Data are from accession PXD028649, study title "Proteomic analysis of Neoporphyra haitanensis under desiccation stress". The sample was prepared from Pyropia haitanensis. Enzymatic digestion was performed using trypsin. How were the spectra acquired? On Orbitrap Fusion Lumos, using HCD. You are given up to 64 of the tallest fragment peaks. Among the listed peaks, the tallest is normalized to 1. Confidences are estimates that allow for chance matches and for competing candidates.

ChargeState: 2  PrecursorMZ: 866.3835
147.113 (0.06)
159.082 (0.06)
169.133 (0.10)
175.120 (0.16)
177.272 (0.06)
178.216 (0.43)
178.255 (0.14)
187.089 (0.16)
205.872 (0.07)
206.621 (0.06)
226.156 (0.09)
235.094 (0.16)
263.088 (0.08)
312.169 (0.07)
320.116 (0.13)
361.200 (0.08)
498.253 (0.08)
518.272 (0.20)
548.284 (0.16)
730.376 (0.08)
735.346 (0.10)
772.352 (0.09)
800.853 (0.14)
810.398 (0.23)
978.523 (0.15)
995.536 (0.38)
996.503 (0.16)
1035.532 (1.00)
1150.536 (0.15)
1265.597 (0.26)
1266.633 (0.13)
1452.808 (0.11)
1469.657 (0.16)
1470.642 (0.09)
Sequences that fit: {"MMGFDDPKFDELMR": "99%"}
PTMs: none
Formula: C75H114N18O23S3
Monoisotopic mass: 1730.7466 Da
Mass error: +3.4 ppm
Matched intensity: 56%
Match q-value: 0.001
From protein: Uncharacterized protein (I4F81_004050, A0ACC3BTU6)
Residues: 354-367
Ion assignments: 175.120 = y1 | 226.156 = int. PK | 235.094 = a2 | 263.088 = b2 | 320.116 = b3 | 518.272 = y8++ | 548.284 = y4 | 730.376 = int. PKFDEL | 735.346 = y12++ | 800.853 = y13++ | 810.398 = y6 | 1035.532 = y8 | 1150.536 = y9 | 1265.597 = y10 | 1469.657 = y12